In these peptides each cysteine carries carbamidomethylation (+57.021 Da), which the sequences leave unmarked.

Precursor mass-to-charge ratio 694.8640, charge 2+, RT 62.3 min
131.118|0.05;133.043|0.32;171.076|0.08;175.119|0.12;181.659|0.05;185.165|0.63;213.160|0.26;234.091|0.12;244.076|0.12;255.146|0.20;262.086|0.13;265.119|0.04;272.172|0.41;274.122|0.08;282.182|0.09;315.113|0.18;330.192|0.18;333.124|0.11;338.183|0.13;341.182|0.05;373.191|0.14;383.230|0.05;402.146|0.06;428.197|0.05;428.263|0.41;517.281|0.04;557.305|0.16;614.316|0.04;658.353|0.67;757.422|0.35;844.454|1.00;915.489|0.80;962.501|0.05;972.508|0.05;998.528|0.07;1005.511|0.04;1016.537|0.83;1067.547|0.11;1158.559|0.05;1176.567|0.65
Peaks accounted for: 133.043: immonium C(cam); 175.119: y1; 185.165: a2; 213.160: b2; 234.091: internal CT-CO; 244.076: internal CT-H2O; 255.146: y2-NH3; 262.086: internal CT; 272.172: y2; 274.122: internal LC; 315.113: internal CTA-H2O; 333.124: internal CTA; 373.191: b3; 428.263: y4; 557.305: y5; 658.353: y6; 757.422: y7; 844.454: y8; 915.489: y9; 998.528: y10-H2O; 1016.537: y10; 1158.559: y11-H2O; 1176.567: y11
What it could be:
  VLCTASVTEGVPR (secure)
Modifications: only the fixed ones
Chemical formula: C58H101N17O20S
Precursor error: +0.4 ppm
Share of listed intensity explained: 87%
Backbone bonds with an ion: 10 of 12
Measured neutral mass: 1387.713 Da
Residues whose order the peaks leave open: V1-L2, G10-V11

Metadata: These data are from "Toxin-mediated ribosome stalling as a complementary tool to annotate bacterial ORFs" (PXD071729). Sample origin: Mycobacterium tuberculosis H37Rv. Cleavage enzyme: trypsin. Measurements were performed with Orbitrap Eclipse as the instrument.